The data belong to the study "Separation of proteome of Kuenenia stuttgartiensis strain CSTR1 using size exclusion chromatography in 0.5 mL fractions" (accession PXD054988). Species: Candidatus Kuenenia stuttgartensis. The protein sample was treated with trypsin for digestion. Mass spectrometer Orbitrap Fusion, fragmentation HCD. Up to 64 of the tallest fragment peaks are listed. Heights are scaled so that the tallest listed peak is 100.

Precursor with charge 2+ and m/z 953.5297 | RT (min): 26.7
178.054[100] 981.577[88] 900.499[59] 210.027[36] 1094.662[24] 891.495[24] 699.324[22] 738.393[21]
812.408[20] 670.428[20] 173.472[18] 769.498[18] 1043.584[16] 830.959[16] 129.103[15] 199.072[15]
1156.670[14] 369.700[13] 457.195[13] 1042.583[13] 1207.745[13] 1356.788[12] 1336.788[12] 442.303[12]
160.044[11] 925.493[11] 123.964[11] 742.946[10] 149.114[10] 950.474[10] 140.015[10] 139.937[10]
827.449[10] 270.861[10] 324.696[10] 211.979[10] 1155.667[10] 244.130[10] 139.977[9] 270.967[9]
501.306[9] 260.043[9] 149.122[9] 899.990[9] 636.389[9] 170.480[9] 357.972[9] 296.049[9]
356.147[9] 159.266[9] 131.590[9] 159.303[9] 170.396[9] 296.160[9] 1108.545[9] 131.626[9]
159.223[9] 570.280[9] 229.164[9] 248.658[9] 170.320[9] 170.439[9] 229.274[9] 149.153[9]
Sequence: TPEELELLPDVPNAIKK (0.90)
Modifications: none
Elemental formula: C86H144N20O28
Theoretical neutral mass: 1905.0459 Da
Mass error: -0.5 ppm
Backbone bonds with an ion: 7 of 16
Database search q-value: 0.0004
Species: Kuenenia stuttgartiensis
Precursor neutral mass: 1905.045 Da
Order not shown by the fragments: T1-E4, P9-D10, P12-K17
Matched peaks: y1-H2O 129.103; int PEE 356.147; y4-NH3 442.303; b4 457.195; b5 570.280; y6 670.428; b6 699.324; y7 769.498; b7 812.408; b8 925.493; y9 981.577; y10 1094.662; y11 1207.745; y12 1336.788